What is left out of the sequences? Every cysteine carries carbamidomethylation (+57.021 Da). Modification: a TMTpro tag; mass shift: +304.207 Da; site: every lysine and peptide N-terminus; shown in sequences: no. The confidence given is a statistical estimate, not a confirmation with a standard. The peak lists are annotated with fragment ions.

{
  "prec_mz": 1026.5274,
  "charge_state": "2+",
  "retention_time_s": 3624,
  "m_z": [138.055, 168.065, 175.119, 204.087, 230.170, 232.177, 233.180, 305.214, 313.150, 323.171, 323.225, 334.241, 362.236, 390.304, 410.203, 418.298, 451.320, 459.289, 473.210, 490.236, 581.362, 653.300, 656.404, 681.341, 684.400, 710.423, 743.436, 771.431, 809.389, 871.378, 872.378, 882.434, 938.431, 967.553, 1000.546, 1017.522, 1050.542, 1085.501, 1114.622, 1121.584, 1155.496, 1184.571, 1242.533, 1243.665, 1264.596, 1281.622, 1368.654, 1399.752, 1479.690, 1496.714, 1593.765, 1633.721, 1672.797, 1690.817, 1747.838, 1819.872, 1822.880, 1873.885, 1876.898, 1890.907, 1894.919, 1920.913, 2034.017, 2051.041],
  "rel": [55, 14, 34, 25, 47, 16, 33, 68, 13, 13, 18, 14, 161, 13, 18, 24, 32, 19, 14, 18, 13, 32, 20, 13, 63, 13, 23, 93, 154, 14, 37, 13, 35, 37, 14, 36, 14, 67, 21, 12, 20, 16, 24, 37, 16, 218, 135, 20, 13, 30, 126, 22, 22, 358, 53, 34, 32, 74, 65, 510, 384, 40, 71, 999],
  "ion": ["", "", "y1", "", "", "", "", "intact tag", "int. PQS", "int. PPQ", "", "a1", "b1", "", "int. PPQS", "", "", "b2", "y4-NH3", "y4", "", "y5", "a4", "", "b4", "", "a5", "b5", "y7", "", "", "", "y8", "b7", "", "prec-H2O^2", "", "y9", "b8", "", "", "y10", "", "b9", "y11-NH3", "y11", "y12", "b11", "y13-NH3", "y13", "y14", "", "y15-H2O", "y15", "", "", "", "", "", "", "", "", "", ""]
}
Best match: GPPQSPVFEGVYNNSR
Estimated confidence: almost certain, 99%
Runners-up: n/a
Modified residues: only the fixed ones | Molecular formula: C85[13C]7H139N23[15N]2O28 | Calculated monoisotopic mass: 2051.0397 Da | Precursor mass error: +0.3 ppm | Explained intensity: 41% | Cleavages seen: 12 of 15 | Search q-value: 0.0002 | Observed mass: 2051.040 Da

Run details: The sample derives from Rattus norvegicus. The sample: material: hippocampus; time: aged (70 weeks old at start); tmt mix: ethanol gavage and water gavage rats; fraction: 24. Enzyme used for proteolysis: trypsin. What were the spectra measured on? Q Exactive HF.